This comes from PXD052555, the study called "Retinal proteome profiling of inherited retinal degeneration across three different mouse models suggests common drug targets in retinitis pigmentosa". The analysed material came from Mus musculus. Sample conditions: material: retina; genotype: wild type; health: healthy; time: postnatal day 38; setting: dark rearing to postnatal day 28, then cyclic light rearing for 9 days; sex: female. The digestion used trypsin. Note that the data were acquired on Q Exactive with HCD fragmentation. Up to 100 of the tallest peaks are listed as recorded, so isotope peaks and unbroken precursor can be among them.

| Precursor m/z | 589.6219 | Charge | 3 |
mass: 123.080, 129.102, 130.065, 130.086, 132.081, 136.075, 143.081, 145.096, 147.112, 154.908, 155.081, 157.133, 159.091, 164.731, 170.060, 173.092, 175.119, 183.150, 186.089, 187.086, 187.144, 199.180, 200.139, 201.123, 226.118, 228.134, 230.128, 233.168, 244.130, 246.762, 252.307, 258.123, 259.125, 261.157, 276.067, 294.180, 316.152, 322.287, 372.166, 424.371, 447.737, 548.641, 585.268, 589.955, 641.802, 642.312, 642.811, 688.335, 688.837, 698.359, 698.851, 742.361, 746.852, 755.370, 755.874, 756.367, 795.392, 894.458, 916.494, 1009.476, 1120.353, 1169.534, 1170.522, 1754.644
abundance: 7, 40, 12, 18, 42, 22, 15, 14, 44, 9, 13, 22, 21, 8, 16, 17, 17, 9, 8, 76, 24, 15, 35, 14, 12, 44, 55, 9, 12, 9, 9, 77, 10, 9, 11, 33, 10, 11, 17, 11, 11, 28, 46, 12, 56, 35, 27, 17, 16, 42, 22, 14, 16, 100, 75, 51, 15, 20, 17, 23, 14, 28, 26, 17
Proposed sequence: AWNLIC(cam)DVSREEFK
Confidence: very strong
Molecular formula: C78H119N21O24S
Calculated monoisotopic mass: 1765.8458 Da
Precursor mass error: -1.1 ppm
Explained intensity: 52%
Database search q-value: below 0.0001
Protein's organism: Mus musculus
Measured neutral mass: 1765.844 Da
Residues the ladder does not order: A1-W2, S9-E12
Assigned peaks:
y1-H2O	129.102
y1-NH3	130.086
y1	147.112
immonium W	159.091
internal-NL-CO	200.139
internal-NL	228.134
a2	230.128
b2	258.123
b2 isotope	259.125
y2	294.180
b3	372.166
y7++	447.737
y9++	585.268
y10++	641.802
y11++	698.359
y12-NH3++	746.852
y12++	755.370
y12++ isotope	755.874
y6	795.392
y7	894.458
y8	1009.476
y9	1169.534